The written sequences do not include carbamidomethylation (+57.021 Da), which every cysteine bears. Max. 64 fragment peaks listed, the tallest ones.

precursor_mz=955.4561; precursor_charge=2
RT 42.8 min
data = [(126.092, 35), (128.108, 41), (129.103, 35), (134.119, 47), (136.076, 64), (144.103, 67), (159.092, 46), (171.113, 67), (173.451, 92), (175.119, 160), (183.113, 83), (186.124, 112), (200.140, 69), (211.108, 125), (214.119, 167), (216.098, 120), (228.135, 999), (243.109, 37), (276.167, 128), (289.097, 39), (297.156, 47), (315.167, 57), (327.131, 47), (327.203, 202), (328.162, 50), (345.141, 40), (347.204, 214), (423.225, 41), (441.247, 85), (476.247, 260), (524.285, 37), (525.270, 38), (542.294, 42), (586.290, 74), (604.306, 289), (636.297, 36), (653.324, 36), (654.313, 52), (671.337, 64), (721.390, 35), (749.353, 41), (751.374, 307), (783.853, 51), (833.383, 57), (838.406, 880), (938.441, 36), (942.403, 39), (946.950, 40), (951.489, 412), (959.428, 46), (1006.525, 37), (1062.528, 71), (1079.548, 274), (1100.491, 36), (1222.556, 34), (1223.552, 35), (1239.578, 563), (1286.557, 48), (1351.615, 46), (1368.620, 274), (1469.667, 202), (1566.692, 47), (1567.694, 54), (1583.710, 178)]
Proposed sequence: INVNTECQLSFQEATR 99%
Chemical formula: C79H128N24O29S
Share of listed intensity explained: 88%
Observed mass: 1908.898 Da
Ion assignments: y1 at 175.119 | y2 at 276.167 | y3 at 347.204 | y4 at 476.247 | y5 at 604.306 | y6 at 751.374 | y7 at 838.406 | y8 at 951.489 | y9 at 1079.548 | y10 at 1239.578 | y11 at 1368.620 | y12 at 1469.667 | y13 at 1583.710 | b2 at 228.135 | b3 at 327.203 | b4 at 441.247 | b5 at 542.294 | b6 at 671.337 | b8 at 959.428 | y5-H2O at 586.290 | y9-NH3 at 1062.528 | y10-NH3 at 1222.556 | y13-NH3 at 1566.692 | y13-NH3++ at 783.853 | y14-NH3++ at 833.383 | b2-NH3 at 211.108 | b5-H2O at 524.285 | b5-NH3 at 525.270 | b6-H2O at 653.324 | b6-NH3 at 654.313 | b8-NH3 at 942.403 | a2 at 200.140 | precursor-NH3++ at 946.950 | internal NV-CO at 186.124 | internal NV at 214.119 | internal NT at 216.098 | internal CQ at 289.097 | internal VNT-H2O at 297.156 | internal VNT at 315.167 | internal NTE-H2O at 327.131 | internal NVN at 328.162 | internal NTE at 345.141 | y10-NH3 isotope at 1223.552 | y13-NH3 isotope at 1567.694

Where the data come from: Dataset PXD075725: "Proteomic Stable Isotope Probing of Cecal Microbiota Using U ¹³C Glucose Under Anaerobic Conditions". Proteomic stable isotope probing was used to identify active members of mouse cecal microbiota that assimilate carbon from glucose. Cecal microbiota were incubated anaerobically in deoxygenated M9 medium with 100% U-13C glucose, and proteins were analysed by metaproteomics to measure 13C incorporation. Sample details: organism: mouse cecal microbiota; treatment: 100% U-13C glucose labelling; medium: deoxygenated M9 medium with 0.3 g/L sodium thioglycolate; setting: anaerobic incubation. Digestion enzyme: trypsin. Tandem mass spectra were obtained on Orbitrap Fusion Lumos by means of HCD fragmentation.